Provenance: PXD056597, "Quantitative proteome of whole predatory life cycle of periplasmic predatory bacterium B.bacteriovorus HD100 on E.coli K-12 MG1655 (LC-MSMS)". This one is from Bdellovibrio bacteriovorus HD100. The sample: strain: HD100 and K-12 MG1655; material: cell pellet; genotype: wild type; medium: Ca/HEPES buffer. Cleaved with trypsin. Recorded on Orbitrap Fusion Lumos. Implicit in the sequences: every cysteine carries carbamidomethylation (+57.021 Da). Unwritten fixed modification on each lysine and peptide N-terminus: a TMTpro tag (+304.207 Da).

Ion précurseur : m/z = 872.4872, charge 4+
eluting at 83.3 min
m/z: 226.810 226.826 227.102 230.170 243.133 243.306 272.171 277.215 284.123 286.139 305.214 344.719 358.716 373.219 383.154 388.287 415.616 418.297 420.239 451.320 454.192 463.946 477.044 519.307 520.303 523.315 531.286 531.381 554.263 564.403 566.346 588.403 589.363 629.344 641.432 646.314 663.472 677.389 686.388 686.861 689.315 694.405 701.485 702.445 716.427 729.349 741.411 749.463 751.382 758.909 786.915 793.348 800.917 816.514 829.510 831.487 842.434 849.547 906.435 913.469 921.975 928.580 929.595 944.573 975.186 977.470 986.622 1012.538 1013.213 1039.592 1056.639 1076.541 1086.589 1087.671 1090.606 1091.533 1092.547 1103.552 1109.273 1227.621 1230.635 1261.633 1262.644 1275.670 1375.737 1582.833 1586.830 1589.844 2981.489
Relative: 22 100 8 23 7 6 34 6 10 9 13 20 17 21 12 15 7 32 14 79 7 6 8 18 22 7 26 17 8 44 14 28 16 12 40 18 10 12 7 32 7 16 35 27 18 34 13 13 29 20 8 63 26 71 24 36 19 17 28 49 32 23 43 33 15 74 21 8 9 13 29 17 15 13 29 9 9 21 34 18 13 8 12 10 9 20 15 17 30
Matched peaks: 451.320 -> y1; 564.403 -> y2; 663.472 -> y3; 849.547 -> y4; 641.432 -> y5^2; 749.463 -> y7^2; 420.239 -> b1; 629.344 -> b5^2; 686.861 -> b6^2; 751.382 -> b7^2; 800.917 -> b8^2; 921.975 -> b10^2; 1103.552 -> b13^2; 975.186 -> b16^3; 1582.833 -> b8-H2O; 913.469 -> b10-NH3^2; 305.214 -> whole tag
Suggested sequence: DFKEEDEVQNFTDKWVLK
Confidence: very strong, 99%
Calculated mass: 3485.9189 Da | Explained intensity: 24% | Backbone bonds with an ion: 12 of 17 | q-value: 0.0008 | From protein: Chaperone protein HtpG (htpG, P61184) | Residues: 179-196 | Organism: Bdellovibrio bacteriovorus | Precursor neutral mass: 3485.920 Da | Order taken from the database: F2-E5, Q9-N10, T12-D13
Probably mixed in: SQPVLVQPGQTGAMNSTLWVGPEIQDK (4+, m/z 872.97): 520.303 -> b2; 566.346 -> y2; 694.405 -> y3; 716.427 -> b4; 829.510 -> b5; 928.580 -> b6; 1056.639 -> b7; 1090.606 -> y7